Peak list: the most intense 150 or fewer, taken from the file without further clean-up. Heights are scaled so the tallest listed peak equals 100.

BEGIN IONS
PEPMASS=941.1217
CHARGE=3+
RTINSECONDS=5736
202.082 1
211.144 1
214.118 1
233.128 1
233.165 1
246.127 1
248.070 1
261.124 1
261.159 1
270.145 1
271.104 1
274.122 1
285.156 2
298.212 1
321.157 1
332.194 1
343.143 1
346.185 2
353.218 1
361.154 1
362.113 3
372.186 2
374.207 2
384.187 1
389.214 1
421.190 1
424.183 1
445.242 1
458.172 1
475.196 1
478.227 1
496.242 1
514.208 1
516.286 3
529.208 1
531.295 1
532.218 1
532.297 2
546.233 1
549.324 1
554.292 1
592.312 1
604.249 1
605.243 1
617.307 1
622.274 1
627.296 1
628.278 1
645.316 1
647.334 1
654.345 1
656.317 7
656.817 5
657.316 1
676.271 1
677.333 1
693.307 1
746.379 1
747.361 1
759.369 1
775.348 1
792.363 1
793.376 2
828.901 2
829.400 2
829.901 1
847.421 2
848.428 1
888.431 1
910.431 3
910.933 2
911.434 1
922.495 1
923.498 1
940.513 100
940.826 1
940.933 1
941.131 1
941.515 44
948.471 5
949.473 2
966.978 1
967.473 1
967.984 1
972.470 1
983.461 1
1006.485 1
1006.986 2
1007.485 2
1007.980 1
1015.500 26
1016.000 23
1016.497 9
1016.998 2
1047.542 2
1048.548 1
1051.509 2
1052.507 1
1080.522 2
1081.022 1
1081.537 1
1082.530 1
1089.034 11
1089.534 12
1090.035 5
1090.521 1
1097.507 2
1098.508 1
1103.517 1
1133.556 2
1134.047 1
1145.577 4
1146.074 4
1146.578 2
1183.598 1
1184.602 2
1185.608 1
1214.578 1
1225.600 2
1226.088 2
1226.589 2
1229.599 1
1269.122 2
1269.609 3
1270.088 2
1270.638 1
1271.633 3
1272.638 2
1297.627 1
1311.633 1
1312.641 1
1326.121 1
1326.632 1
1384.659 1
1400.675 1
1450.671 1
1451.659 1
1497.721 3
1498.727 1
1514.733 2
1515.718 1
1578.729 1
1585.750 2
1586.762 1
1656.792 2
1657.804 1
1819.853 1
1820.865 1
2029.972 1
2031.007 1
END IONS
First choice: AVNSC[+57.0215]LFPLYAANESHVTTTEGIGNR, probability 99%
Modifications: carbamidomethylation on C5
Elemental formula: C121H189N35O41S
Precursor mass error: -2.4 ppm
Explained intensity: 47%
Backbone bonds with an ion: 20 of 25
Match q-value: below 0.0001
Protein match: Xanthine dehydrogenase (NEMVEDRAFT_v1g120541, A7SJH1)
Taxon: Nematostella vectensis
Annotated peaks:
y3 346.185
y5 516.286
y7 746.379
y8 847.421
y9 948.471
y10 1047.542
y11 1184.602
y12 1271.633
y13 1400.675
y14 1514.733
y15 1585.750
y15++ 793.376
y16 1656.792
y16++ 828.901
y17 1819.853
y17++ 910.431
y18++ 966.978
y19 2029.972
y19++ 1015.500
y21++ 1145.577
y22++ 1225.600
y23++ 1269.122
y24++ 1326.121
b3 285.156
b4 372.186
b5 532.218
b7 792.363
b20++ 1089.034
y14-NH3 1497.721
y19-H2O++ 1006.485
y19-NH3++ 1006.986
b5-H2O 514.208
b6-H2O 627.296
b6-NH3 628.278
b7-NH3 775.348
b20-NH3++ 1080.522
b23-H2O++ 1229.599
internal NS 202.082
internal PL 211.144
internal VN 214.118
internal LF-CO 233.165
internal C[+57.0215]L-CO 246.127
internal SC[+57.0215] 248.070
internal LF 261.159
internal C[+57.0215]L 274.122
internal SC[+57.0215]L-H2O 343.143
internal SC[+57.0215]L 361.154
internal NSC[+57.0215] 362.113
internal PLY 374.207
internal C[+57.0215]LF 421.190
internal PLYA 445.242
internal NSC[+57.0215]L 475.196
y16++ 13C 829.400
y16++ 13C2 829.901
y8 13C 848.428
y17++ 13C 910.933
y17++ 13C2 911.434
y9 13C 949.473
y18++ 13C 967.473
y19-NH3++ 13C 1007.485
y19-NH3++ 13C2 1007.980
y19++ 13C 1016.000
y19++ 13C2 1016.497
y19++ 13C3 1016.998
y10 13C 1048.548
b20-NH3++ 13C 1081.022
b20++ 13C 1089.534
b20++ 13C2 1090.035
y21++ 13C 1146.074
y21++ 13C2 1146.578
y11 13C 1185.608
y12 13C 1272.638
y24++ 13C 1326.632
y14-NH3 13C 1498.727
y15 13C 1586.762
y16 13C 1657.804
y17 13C 1820.865

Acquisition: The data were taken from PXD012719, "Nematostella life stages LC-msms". Species of origin: Nematostella vectensis. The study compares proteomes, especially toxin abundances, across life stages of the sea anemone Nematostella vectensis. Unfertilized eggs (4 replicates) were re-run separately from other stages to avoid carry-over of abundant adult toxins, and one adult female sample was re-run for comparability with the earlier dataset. Proteolysis: trypsin. Note that the data were acquired on Q Exactive with HCD fragmentation.